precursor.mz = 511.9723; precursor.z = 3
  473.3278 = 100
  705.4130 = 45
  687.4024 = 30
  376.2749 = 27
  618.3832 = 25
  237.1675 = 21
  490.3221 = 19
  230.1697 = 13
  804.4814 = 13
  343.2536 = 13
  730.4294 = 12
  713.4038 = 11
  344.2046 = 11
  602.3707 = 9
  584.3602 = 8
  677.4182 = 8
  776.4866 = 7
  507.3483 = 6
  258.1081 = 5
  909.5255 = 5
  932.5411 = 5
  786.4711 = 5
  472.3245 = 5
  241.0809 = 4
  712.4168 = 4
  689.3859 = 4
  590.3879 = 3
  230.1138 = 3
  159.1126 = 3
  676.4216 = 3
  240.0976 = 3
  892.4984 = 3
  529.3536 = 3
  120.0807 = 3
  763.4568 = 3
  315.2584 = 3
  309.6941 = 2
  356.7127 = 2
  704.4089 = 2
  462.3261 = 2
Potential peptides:
1) [TMT6plex]-LFQSVQEPK[TMT6plex] - confident
Chemical formula: C65[13C]8H118N14[15N]2O19
Share of listed intensity explained: 88%
Neutral mass: 1532.895 Da
Ions assigned:
* 473.3278 = y2
* 705.4130 = b4
* 687.4024 = b4-H2O
* 376.2749 = y1
* 618.3832 = b3
* 237.1675 = y2 2+
* 490.3221 = b2
* 230.1697 = whole tag
* 804.4814 = b5
* 343.2536 = b1
* 730.4294 = y4
* 713.4038 = y4-NH3
* 602.3707 = y3
* 584.3602 = y3-H2O
* 677.4182 = a4
* 776.4866 = a5
* 258.1081 = int QE
* 932.5411 = b6
* 786.4711 = b5-H2O
* 712.4168 = y4-H2O
* 590.3879 = a3
* 230.1138 = int QE-CO
* 240.0976 = int QE-H2O
* 120.0807 = immonium F
* 315.2584 = a1
* 356.7127 = y4-H2O 2+
* 462.3261 = a2

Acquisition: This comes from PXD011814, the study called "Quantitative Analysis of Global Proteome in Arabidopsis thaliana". Sample species: Arabidopsis thaliana. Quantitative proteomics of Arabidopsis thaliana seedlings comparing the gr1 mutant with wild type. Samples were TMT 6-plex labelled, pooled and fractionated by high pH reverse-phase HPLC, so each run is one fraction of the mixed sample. Liquid nitrogen grinding, urea lysis, TCA precipitation, trypsin digestion, TMT 6-plex labelling, high pH RP-HPLC into 18 fractions, nanoLC-MS/MS on Q Exactive with EASY-nLC 1000. The sample: material: seedling. Protein digestion was performed with trypsin. Data were collected with HCD fragmentation on Q Exactive.